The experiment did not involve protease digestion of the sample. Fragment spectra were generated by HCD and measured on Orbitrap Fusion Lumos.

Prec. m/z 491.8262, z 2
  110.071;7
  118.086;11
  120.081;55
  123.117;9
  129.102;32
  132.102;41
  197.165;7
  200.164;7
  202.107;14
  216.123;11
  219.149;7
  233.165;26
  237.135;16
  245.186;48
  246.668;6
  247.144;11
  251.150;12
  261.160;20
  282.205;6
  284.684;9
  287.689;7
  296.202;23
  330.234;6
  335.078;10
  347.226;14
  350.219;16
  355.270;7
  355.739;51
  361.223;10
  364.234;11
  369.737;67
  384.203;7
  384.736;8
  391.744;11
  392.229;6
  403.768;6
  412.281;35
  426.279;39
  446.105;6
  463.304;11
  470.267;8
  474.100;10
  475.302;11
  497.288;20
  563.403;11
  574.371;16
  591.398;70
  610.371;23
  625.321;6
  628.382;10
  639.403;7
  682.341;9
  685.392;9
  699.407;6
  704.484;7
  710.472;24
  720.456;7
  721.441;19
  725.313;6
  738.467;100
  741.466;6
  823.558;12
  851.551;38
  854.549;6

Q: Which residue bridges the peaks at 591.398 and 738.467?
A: Between the peaks lies a gap of 147.069, matching phenylalanine (F), for which the residue mass is 147.068.

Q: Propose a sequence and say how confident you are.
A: KLLHVFLL (prob. 0.99)

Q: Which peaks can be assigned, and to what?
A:
738.47 → b(6)
591.40 → b(5)
369.74 → b(6)(2+)
120.08 → imm. F
245.19 → y(2)
132.10 → y(1)
426.28 → b(7)(2+)
851.55 → b(7)
233.17 → internal-FL-CO
710.47 → a(6)
296.20 → b(5)(2+)
261.16 → internal-FL
497.29 → internal-LHVF
721.44 → b(6)-NH3
237.14 → internal-HV
350.22 → internal-LHV
574.37 → b(5)-NH3
823.56 → a(7)
251.15 → internal-LH
364.23 → internal-LLH
247.14 → internal-VF
475.30 → b(4)-NH3
463.30 → internal-LLHV
563.40 → a(5)
361.22 → b(6)-NH3(2+)
628.38 → y(5)
287.69 → b(5)-NH3(2+)
219.15 → internal-VF-CO
720.46 → b(6)-H2O
110.07 → imm. H
384.20 → internal-HVF
355.27 → b(3)
741.47 → y(6)
246.67 → b(4)(2+)
854.55 → y(7)

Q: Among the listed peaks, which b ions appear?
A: b3, b4, b5, b6 and b7.

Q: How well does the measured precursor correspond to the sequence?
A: A theoretical m/z of 491.8260 puts the error at +0.3 ppm.

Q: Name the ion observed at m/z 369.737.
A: m/z 369.737 is b(6)(2+): the first 6 residues (KLLHVF), charge 2+.